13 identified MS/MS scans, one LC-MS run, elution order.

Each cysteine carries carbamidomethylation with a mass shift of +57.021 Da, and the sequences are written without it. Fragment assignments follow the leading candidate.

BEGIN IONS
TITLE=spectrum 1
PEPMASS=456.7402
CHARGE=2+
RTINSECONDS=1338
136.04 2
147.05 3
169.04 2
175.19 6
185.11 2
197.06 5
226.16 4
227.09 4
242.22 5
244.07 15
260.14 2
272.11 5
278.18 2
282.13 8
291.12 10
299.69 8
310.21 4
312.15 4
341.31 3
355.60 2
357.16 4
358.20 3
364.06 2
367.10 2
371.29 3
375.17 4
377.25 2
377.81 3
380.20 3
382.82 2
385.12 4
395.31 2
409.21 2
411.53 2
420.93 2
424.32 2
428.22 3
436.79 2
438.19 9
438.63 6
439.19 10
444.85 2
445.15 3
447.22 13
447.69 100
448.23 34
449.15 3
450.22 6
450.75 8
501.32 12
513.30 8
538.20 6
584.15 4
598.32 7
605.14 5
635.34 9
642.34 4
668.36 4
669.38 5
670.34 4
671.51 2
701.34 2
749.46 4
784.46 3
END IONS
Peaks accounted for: 147.05 = y1 +K; 291.12 = y3 +SG; 501.32 = y5 +PL; 598.32 = y6 +P; 299.69 = y6^2+; 669.38 = y7 +A; 784.46 = y8 +D; 244.07 = b2 +QD; 226.16 = b2-18; 227.09 = b2-17; 447.69 = precursor-18^2+
Candidate peptides:
- QDAPPLSGK [confident, 99%]
Calculated mass: 911.4712 Da | Precursor error: -5.9 ppm | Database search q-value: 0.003

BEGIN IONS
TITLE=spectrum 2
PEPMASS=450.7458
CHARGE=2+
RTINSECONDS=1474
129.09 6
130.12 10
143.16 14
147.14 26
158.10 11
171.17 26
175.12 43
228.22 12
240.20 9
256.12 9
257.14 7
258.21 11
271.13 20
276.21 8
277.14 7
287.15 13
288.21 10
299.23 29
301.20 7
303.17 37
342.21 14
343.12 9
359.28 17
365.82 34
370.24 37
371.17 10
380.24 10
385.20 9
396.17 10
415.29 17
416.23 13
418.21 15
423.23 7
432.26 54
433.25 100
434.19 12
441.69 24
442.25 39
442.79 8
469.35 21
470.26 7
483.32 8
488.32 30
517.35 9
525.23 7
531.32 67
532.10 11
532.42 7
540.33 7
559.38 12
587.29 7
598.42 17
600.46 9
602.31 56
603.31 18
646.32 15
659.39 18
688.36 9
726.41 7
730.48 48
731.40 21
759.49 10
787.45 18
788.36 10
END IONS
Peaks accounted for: 175.12 = y1 +R; 303.17 = y3 +GA; 432.26 = y4 +E; 531.32 = y5 +V; 602.31 = y6 +A; 730.48 = y8 +GA; 365.82 = y8^2+; 787.45 = y9 +G; 171.17 = b2 +LG; 228.22 = b3 +G; 299.23 = b4 +A; 370.24 = b5 +A; 469.35 = b6 +V; 598.42 = b7 +E; 726.41 = b9 +GA; 158.10 = y1-17; 143.16 = a2; 271.13 = a4; 441.69 = precursor-18^2+; 371.17 = b5 isotope; 470.26 = b6 isotope; 603.31 = y6 isotope; 731.40 = y8 isotope; 788.36 = y9 isotope
Candidate peptides:
- LGGAAVEGAR [confident, 99%]
Calculated mass: 899.4825 Da | Precursor error: -6.0 ppm | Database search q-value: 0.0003

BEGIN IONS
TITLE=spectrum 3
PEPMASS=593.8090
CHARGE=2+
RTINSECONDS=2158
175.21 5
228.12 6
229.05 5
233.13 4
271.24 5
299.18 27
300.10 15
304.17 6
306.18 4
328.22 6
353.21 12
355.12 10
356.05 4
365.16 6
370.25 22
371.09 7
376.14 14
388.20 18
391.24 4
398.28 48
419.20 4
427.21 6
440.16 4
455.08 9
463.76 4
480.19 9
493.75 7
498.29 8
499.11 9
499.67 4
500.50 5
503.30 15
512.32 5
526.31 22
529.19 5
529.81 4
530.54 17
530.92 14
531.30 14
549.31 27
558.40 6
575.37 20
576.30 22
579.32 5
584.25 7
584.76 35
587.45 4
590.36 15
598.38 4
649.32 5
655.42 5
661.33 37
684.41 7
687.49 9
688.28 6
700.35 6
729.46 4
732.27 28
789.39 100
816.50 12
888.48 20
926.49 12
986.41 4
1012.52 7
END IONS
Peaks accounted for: 175.21 = y1 +R; 388.20 = y3 +NV; 503.30 = y4 +D; 590.36 = y5 +S; 661.33 = y6 +A; 732.27 = y7 +A; 789.39 = y8 +G; 888.48 = y9 +V; 480.19 = y10^2+ +A; 529.81 = y11^2+ +V; 558.40 = y12^2+ +G; 228.12 = b3 +AGV; 299.18 = b4 +A; 398.28 = b5 +V; 526.31 = b7 +GA; 684.41 = b9 +AS; 1012.52 = b12 +DNV; 549.31 = y12-18^2+; 579.32 = b8-18; 271.24 = a4; 498.29 = a7; 370.25 = a5 or y3-18; 584.76 = precursor-18^2+
Candidate peptides:
- AGVAVGAASDNVR [confident, 99%]
Calculated mass: 1185.6102 Da | Precursor error: -5.7 ppm | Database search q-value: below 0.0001

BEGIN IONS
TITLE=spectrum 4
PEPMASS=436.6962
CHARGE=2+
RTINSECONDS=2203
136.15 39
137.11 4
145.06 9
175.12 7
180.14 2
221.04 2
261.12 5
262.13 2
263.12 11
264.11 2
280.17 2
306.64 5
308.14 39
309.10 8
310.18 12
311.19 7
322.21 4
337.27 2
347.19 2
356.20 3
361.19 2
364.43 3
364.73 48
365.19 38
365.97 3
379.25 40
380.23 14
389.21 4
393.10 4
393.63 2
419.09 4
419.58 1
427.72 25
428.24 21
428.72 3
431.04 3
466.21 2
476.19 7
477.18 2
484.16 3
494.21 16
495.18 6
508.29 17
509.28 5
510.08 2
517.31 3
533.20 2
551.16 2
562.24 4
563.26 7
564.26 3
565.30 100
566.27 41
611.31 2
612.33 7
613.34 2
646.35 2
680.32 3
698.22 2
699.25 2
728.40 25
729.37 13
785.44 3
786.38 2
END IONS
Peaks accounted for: 175.12 = y1 +R; 322.21 = y2 +F; 379.25 = y3 +G; 508.29 = y4 +E; 565.30 = y5 +G; 728.40 = y6 +Y; 364.73 = y6^2+; 785.44 = y7 +G; 145.06 = b2 +SG; 308.14 = b3 +Y; 365.19 = b4 +G; 494.21 = b5 +E; 698.22 = b7 +GF; 361.19 = y3-18; 347.19 = b4-18; 476.19 = b5-18; 533.20 = b6-18; 680.32 = b7-18; 280.17 = a3; 427.72 = precursor-18^2+; 136.15 = imm(Y); 380.23 = y3 isotope; 477.18 = b5-18 isotope; 495.18 = b5 isotope; 509.28 = y4 isotope; 566.27 = y5 isotope; 729.37 = y6 isotope; 786.38 = y7 isotope
Candidate peptides:
- SGYGEGFR [confident, 99%]
Calculated mass: 871.3824 Da | Precursor error: -5.2 ppm | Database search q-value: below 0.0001

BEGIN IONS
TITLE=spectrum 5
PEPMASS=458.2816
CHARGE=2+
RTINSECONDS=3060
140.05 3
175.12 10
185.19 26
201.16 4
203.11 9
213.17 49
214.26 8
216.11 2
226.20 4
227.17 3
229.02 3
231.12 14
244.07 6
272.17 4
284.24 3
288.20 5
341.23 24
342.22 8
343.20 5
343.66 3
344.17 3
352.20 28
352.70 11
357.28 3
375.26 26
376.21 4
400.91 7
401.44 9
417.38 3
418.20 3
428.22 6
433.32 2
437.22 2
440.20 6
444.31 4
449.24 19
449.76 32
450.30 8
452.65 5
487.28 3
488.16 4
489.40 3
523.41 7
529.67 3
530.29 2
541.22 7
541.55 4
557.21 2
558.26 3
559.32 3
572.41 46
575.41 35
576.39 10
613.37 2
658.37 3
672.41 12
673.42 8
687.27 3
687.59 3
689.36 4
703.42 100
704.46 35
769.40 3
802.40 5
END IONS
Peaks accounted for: 175.12 = y1 +R; 288.20 = y2 +I; 375.26 = y3 +S; 575.41 = y5 +SL; 703.42 = y6 +Q; 352.20 = y6^2+; 802.40 = y7 +V; 213.17 = b2 +IV; 341.23 = b3 +Q; 428.22 = b4 +S; 357.28 = y3-18; 523.41 = b5-18; 185.19 = a2; 449.76 = precursor-18^2+; 376.21 = y3 isotope; 576.39 = y5 isotope; 704.46 = y6 isotope
Candidate peptides:
- IVQSLSIR [confident, 99%]
Calculated mass: 914.5549 Da | Precursor error: -6.8 ppm | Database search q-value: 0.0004

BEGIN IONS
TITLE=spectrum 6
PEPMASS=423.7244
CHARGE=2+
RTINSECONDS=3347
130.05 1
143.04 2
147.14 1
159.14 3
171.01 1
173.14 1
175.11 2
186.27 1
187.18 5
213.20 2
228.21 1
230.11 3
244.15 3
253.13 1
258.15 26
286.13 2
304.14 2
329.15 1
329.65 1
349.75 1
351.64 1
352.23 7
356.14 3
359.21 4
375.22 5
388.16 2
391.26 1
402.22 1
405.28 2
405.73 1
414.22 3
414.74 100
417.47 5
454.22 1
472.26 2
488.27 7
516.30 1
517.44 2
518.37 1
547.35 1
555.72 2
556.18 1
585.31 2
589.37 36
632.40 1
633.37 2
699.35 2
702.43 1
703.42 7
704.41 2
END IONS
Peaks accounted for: 375.22 = y3 +AER; 488.27 = y4 +L; 589.37 = y5 +T; 258.15 = b2 +AW; 359.21 = b3 +T; 472.26 = b4 +L; 230.11 = a2; 414.74 = precursor-18^2+; 159.14 = imm(W)
Candidate peptides:
- AWTLAER [confident, 99%]
Calculated mass: 845.4396 Da | Precursor error: -6.3 ppm | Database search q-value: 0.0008

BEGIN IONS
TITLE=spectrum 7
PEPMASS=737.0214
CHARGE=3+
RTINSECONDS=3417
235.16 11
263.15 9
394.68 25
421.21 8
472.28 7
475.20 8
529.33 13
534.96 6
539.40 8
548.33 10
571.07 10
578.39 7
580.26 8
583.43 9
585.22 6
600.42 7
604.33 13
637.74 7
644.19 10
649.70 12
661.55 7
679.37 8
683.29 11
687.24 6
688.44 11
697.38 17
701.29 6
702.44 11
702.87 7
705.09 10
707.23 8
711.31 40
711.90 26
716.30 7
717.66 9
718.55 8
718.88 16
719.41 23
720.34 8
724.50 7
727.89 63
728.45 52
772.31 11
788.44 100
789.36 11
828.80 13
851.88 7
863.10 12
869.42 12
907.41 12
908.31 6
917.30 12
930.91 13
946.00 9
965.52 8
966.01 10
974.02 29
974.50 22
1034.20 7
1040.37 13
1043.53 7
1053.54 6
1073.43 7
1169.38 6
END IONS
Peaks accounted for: 475.20 = y5; 604.33 = y6 +E; 788.44 = y8 +PS; 394.68 = y8^2+; 585.22 = y12^2+; 707.23 = y14^2+ +SR; 828.80 = y16^2+ +DQ; 974.02 = y18^2+ +YQ; 263.15 = b2 +YV; 1040.37 = b8; 711.31 = b12^2+; 946.00 = b17^2+; 702.44 = b12-18^2+; 235.16 = a2; 789.36 = y8 isotope
Candidate peptides:
- YVYQDQSRPNGIPSEGVSGR [probable, 90%]
Calculated mass: 2208.0560 Da | Precursor error: -6.1 ppm | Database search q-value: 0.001

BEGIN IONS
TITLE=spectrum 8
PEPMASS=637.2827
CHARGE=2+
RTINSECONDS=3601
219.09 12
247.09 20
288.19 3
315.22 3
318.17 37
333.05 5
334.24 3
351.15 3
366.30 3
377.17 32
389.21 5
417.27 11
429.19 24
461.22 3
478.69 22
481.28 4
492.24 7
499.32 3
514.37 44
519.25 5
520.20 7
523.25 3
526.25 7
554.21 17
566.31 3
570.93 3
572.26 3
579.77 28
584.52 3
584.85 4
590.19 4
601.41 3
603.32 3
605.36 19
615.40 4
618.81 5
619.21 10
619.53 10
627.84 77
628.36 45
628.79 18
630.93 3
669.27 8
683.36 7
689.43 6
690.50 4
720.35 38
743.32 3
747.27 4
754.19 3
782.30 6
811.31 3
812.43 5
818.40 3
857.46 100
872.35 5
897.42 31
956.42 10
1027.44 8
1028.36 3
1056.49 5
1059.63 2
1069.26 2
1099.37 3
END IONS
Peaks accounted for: 377.17 = y3 +MAR; 492.24 = y4 +D; 605.36 = y5 +L; 720.35 = y6 +D; 857.46 = y7 +H; 429.19 = y7^2+; 956.42 = y8 +V; 478.69 = y8^2+; 1027.44 = y9 +A; 514.37 = y9^2+; 579.77 = y10^2+ +M; 247.09 = b2 +DM; 318.17 = b3 +A; 417.27 = b4 +V; 554.21 = b5 +H; 669.27 = b6 +D; 782.30 = b7 +L; 897.42 = b8 +D; 1099.37 = b10 +MA; 219.09 = a2; 389.21 = a4; 526.25 = a5; 627.84 = precursor-18^2+
Candidate peptides:
- DMAVHDLDMAR [confident, 99%]
Calculated mass: 1272.5591 Da | Precursor error: -6.5 ppm | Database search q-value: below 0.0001

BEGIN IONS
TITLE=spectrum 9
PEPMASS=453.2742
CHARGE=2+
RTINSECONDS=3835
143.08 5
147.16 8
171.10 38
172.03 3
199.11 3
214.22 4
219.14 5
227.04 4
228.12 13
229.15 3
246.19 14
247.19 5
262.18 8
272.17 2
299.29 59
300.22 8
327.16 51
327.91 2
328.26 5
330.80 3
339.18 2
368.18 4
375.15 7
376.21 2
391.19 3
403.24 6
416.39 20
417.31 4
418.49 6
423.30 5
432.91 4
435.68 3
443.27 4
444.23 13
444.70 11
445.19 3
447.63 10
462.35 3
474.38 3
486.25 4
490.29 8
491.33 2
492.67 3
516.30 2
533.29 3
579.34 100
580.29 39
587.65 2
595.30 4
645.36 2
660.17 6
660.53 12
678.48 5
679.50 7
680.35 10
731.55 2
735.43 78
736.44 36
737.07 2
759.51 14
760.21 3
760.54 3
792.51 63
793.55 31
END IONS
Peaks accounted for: 147.16 = y1 +K; 246.19 = y2 +V; 416.39 = y4 +GI; 579.34 = y5 +Y; 678.48 = y6 +V; 735.43 = y7 +G; 792.51 = y8 +G; 171.10 = b2 +LG; 228.12 = b3 +G; 327.16 = b4 +V; 490.29 = b5 +Y; 660.53 = b7 +GI; 759.51 = b8 +V; 143.08 = a2; 444.23 = precursor-18^2+; 417.31 = y4 isotope; 491.33 = b5 isotope; 580.29 = y5 isotope; 736.44 = y7 isotope; 793.55 = y8 isotope
Candidate peptides:
- LGGVYGIVK [confident, 99%]
Calculated mass: 904.5382 Da | Precursor error: -4.8 ppm | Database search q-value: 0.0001

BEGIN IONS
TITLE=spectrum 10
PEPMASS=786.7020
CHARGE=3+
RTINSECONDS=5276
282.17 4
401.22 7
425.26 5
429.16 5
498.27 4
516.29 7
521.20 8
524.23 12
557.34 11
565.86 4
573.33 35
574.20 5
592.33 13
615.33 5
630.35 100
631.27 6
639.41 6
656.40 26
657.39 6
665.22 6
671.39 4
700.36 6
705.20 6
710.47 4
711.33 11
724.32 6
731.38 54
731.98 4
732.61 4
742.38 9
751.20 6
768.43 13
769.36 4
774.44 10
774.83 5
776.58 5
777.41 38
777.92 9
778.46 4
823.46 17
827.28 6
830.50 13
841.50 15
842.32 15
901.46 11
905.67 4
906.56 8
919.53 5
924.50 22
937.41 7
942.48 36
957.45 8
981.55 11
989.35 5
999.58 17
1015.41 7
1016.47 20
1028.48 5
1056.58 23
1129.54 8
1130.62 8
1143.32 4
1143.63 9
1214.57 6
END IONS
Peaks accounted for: 521.20 = y5; 592.33 = y6 +A; 776.58 = y8 +AL; 565.86 = y11^2+ +PQE; 639.41 = y12^2+ +M[+15.9949]; 711.33 = y14^2+ +GS; 842.32 = y16^2+ +VY; 774.44 = b8; 937.41 = b9 +Y; 1016.47 = y10-17; 630.35 = y12-18^2+
Candidate peptides:
- AGCSLSVVYGSM[+15.9949]PQEALASATSR [confident, 99%]
Calculated mass: 2357.0991 Da | Precursor error: -6.3 ppm | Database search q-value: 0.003

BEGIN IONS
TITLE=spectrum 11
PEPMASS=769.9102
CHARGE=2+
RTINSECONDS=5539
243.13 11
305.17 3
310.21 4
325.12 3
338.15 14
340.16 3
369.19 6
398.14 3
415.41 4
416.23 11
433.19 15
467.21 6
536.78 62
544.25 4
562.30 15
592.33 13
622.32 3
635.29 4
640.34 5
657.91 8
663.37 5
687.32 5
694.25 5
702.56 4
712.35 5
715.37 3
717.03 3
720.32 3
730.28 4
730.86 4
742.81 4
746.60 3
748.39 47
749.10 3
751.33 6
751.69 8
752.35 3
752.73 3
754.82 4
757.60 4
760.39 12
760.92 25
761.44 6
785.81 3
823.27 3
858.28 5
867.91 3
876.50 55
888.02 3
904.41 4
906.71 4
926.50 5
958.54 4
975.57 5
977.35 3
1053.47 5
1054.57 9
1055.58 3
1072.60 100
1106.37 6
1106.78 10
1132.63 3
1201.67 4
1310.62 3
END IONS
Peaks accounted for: 305.17 = y3 +GTK; 433.19 = y4 +Q; 562.30 = y5 +E; 748.39 = y6 +W; 876.50 = y7 +K; 975.57 = y8 +V; 1072.60 = y9 +P; 536.78 = y9^2+; 1201.67 = y10 +E; 657.91 = y11^2+ +L; 338.15 = b3 +[-17.0265]-QLL; 467.21 = b4 +E; 663.37 = b6 +PV; 1106.78 = b9 +KWE; 416.23 = y4-17; 544.25 = y5-18; 730.28 = y6-18; 958.54 = y8-17; 1054.57 = y9-18; 592.33 = y10-18^2+; 310.21 = a3; 760.92 = precursor-18^2+
Candidate peptides:
- [-17.0265]-QLLEPVKWEQGTK [confident, 99%]
Calculated mass: 1537.8140 Da | Precursor error: -5.3 ppm | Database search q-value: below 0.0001

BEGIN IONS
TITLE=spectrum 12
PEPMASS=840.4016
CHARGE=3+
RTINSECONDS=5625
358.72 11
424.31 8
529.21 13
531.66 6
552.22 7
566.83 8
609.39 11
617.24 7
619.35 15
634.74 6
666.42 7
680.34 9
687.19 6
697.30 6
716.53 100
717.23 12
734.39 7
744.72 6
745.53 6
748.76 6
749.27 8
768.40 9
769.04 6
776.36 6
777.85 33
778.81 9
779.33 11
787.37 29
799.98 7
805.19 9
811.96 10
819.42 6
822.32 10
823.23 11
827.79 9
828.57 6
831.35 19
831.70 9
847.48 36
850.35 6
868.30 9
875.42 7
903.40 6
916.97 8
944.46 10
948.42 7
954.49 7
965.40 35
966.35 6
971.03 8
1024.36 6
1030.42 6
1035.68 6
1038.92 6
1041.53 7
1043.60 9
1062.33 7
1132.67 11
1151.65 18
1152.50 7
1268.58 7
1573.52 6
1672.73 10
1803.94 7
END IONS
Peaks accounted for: 619.35 = y5; 716.53 = y6 +P; 358.72 = y6^2+; 847.48 = y7 +M; 424.31 = y7^2+; 777.85 = y14^2+; 916.97 = y16^2+ +YD; 1024.36 = y18^2+ +NT; 717.23 = y19^3+ +T; 779.33 = y20^3+ +W; 687.19 = b6; 850.35 = b7 +Y; 965.40 = b8 +D; 1062.33 = b9 +P; 787.37 = b14^2+; 1672.73 = b15 +V; 1803.94 = b16 +M; 769.04 = y14-18^2+; 948.42 = b8-17; 827.79 = b15-18^2+; 1038.92 = b19-18^2+; 822.32 = a7; 966.35 = b8 isotope
Candidate peptides:
- SPWTNTYDPPIEDGVMPPPHLR [probable, 90%]
Calculated mass: 2518.1951 Da | Precursor error: -4.8 ppm | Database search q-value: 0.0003

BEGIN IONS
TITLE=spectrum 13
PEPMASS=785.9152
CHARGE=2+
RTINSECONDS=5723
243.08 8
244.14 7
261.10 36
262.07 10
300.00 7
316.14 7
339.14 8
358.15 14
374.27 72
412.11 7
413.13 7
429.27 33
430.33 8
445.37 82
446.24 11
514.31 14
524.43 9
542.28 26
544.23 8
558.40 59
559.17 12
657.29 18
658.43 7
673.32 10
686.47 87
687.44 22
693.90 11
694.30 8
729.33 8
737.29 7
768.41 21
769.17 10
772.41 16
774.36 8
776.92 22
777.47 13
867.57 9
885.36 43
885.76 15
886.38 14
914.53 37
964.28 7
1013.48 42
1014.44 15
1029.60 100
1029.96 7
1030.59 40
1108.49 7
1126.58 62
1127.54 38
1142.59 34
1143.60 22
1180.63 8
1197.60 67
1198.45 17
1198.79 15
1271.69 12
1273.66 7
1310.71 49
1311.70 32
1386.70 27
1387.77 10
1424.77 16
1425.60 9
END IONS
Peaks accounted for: 261.10 = y2 +NK; 374.27 = y3 +L; 445.37 = y4 +A; 558.40 = y5 +L; 686.47 = y6 +Q; 914.53 = y8 +EV; 1029.60 = y9 +D; 1142.59 = y10 +L; 1271.69 = y11 +E; 1386.70 = y12 +D; 693.90 = y12^2+; 729.33 = y13^2+ +A; 429.27 = b4; 542.28 = b5 +L; 657.29 = b6 +D; 885.36 = b8 +EV; 1013.48 = b9 +Q; 1126.58 = b10 +L; 1197.60 = b11 +A; 1310.71 = b12 +L; 1424.77 = b13 +N; 243.08 = y2-18; 412.11 = b4-17; 1108.49 = b10-18; 1180.63 = b11-17; 514.31 = a5; 768.41 = b7-18 or y7-17; 776.92 = precursor-18^2+; 430.33 = b4 isotope; 446.24 = y4 isotope; 658.43 = b6 isotope; 687.44 = y6 isotope; 1014.44 = b9 isotope; 1127.54 = b10 isotope; 1143.60 = y10 isotope; 1198.45 = b11 isotope; 1311.70 = b12 isotope; 1387.77 = y12 isotope; 1425.60 = b13 isotope
Candidate peptides:
- IADELDEVQLALNK [confident, 99%]
Calculated mass: 1569.8250 Da | Precursor error: -5.8 ppm | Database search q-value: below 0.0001

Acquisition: Organism(s): Prymnesium parvum. Sample details: strain: 12B1; material: lyophilized cell pellet; extract: tryptic peptides (urea/SDS lysate). Peptides were produced with trypsin as the protease. The instrument was Orbitrap Fusion, and the fragmentation method was CID. Fragment m/z values are accurate only to about 0.5.